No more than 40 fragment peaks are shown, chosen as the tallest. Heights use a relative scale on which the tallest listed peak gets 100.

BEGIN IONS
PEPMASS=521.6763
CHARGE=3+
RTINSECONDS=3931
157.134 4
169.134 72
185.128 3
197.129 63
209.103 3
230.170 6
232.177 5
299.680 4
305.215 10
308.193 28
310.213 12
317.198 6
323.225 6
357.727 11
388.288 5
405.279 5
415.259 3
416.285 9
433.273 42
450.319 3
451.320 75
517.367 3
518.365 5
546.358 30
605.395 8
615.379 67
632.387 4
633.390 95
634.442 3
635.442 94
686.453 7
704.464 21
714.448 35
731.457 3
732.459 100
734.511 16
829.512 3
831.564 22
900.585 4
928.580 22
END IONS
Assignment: [+304.2071]-QLSVPVIAK[+304.2071] [0.99]
PTMs: a TMTpro tag on the N-terminus and a TMTpro tag on K9
Calculated mass: 1562.0053 Da
Precursor mass error: +1.2 ppm
Bonds covered: 7 of 8
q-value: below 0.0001
Neutral mass: 1562.007 Da
Residues whose order the peaks leave open: I7-A8
Labelled peaks:
* 451.320 = y1
* 635.442 = y3
* 734.511 = y4
* 831.564 = y5
* 416.285 = y5++
* 433.273 = b1
* 546.358 = b2
* 633.390 = b3
* 732.459 = b4
* 829.512 = b5
* 928.580 = b6
* 615.379 = b3-H2O
* 714.448 = b4-H2O
* 405.279 = a1
* 518.365 = a2
* 605.395 = a3
* 704.464 = a4
* 900.585 = a6
* 157.134 = internal IA-CO
* 169.134 = internal VP-CO
* 185.128 = internal IA
* 197.129 = internal VP
* 310.213 = internal PVI
* 305.215 = cleaved tag

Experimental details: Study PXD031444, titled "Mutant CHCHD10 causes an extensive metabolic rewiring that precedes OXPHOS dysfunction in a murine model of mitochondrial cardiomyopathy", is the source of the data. Sample: Mus musculus. Sample details: material: heart. Peptides were generated by digestion with trypsin. Instrument used: Orbitrap Fusion Lumos. Fragmentation used: HCD.